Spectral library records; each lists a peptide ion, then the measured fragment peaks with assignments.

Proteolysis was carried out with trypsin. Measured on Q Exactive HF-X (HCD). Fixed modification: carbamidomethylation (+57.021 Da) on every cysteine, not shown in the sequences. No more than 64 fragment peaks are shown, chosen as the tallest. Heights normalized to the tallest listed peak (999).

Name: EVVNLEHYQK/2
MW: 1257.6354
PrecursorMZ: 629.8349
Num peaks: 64
101.073 50 immonium Q
102.057 54 a1
110.073 77 immonium H
112.089 100
115.089 105
129.104 418 y1-H2O
130.089 95 y1-NH3
136.063 135
136.077 90 immonium Y
147.115 166 y1
157.111 63
158.095 111
175.121 744
183.115 141
185.168 58
187.147 388
201.126 559 a2
211.111 63 b2-H2O
213.163 59
214.121 75
215.142 223
216.101 62
229.119 307 b2
253.169 60
258.148 68 y2-NH3
300.918 70
310.181 64 b3-H2O
328.192 54 b3
354.218 117
371.245 621
428.042 61
438.242 96 y3
444.239 149
448.240 59
457.251 60
466.243 77 y7++
513.777 161
515.779 162 y8++
522.289 62
565.328 140
575.305 123 y4
597.344 206
607.344 966
612.330 79
620.355 239
620.846 346
661.372 285
704.342 136 y5
817.434 135 y6
826.454 59
887.471 999
895.472 53
913.478 127 y7-H2O
914.463 76 y7-NH3
931.474 235 y7
966.446 50
984.546 74
985.537 65
1012.552 134 y8-H2O
1026.536 93
1030.551 260 y8
1055.593 94
1083.593 267
1101.616 50
Reliability: 99%

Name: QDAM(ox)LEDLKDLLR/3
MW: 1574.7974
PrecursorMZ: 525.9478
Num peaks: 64
101.073 124 a1
102.057 50 immonium E
129.104 750
138.057 98
155.084 50
157.136 68
175.121 214 y1
181.063 96
198.090 67
199.074 49
201.126 57
202.057 47
215.142 72 int. LE-CO
216.101 48 a2
219.083 65 int. AM(ox)
226.086 67 b2-H2O
227.070 135 b2-NH3
233.135 46
242.190 73 int. LK
243.137 73 int. LE
244.096 67 b2
252.101 44
270.112 51
288.207 103 y2
298.107 139 b3-NH3
300.934 100
314.200 67 y5-NH3++
322.713 220 y5++
335.140 51
353.150 156
358.165 92 int. LED
379.256 779 y6++
401.293 267 y3
423.584 52
436.770 194 y7++
444.159 74 b4-H2O
445.146 314 b4-NH3
492.287 186 y8-H2O++
492.934 89
493.270 97
498.610 328
498.941 651
501.293 264 y8++
514.276 62
516.322 999 y4
519.944 612 parent-H2O+++
557.247 58 b5-H2O
557.835 600 y9++
599.353 123 y10-CH4SO++
631.353 206 y10++
634.874 101 y11-CH4SO++
635.373 102 y11-CH4SO++ isotope
644.418 381 y5
666.872 150 y11++
692.389 49 y12-CH4SO++
692.887 56 y12-CH4SO++ isotope
724.389 88 y12++
737.320 124
738.307 265
757.502 113 y6
801.319 224 b7-H2O
872.533 165 y7
1001.576 104 y8
1114.667 58 y9
Reliability: 99%